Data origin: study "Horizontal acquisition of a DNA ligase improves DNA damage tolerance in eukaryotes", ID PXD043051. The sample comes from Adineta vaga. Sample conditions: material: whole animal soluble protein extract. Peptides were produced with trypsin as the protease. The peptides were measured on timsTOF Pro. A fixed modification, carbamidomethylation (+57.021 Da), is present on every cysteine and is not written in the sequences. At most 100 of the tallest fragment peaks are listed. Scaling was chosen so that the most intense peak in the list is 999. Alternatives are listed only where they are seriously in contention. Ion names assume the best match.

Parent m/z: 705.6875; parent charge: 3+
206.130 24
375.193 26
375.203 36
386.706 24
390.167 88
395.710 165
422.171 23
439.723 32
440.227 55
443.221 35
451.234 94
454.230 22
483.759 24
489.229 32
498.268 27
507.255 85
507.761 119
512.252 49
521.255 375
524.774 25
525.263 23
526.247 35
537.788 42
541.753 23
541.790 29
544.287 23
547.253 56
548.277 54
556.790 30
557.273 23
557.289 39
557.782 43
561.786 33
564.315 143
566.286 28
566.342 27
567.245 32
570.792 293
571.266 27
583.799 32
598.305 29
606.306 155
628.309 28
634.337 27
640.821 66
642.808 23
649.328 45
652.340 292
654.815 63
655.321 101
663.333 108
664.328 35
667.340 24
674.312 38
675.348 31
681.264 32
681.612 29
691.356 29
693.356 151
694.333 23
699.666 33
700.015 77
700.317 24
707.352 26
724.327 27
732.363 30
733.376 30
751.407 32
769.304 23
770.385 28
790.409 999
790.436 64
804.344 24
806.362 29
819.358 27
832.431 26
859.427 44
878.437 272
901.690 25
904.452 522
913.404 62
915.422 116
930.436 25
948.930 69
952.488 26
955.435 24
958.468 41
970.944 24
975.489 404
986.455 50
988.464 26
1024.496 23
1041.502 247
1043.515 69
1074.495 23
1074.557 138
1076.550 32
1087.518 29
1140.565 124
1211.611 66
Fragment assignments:
y3 +FER	451.234
y4 +L	564.315
y5 +E	693.356
y6 +P	790.409
y6^2+	395.710
y7 +N	904.452
y8 +A	975.489
y9 +V	1074.557
y9^2+	537.788
y12^2+ +PEY	732.363
y14^2+ +SL	832.431
b6	652.340
b7^2+ +P	375.203
b8 +E	878.437
b8^2+	439.723
b9 +Y	1041.502
b9^2+	521.255
b10 +V	1140.565
b10^2+	570.792
b11 +A	1211.611
b11^2+	606.306
b12^2+ +N	663.333
y5-H2O	675.348
y6-H2O^2+	386.706
y8-NH3	958.468
b6-H2O	634.337
b9-H2O^2+	512.252
b10-H2O^2+	561.786
b12-NH3^2+	654.815
parent-NH3^3+	700.015
int. PEY	390.167
int. NPEL	454.230
int. PEYVAN	674.312
b12-NH3^2+ iso1	655.321
Proposed sequence: KHEGSLPEYVANPELFER
Estimated confidence: firm
PTMs: none | Molecular formula: C95H143N25O30 | Precursor error: -1.2 ppm | Bonds covered: 11 of 17 | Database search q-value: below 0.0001 | Precursor neutral mass: 2114.041 Da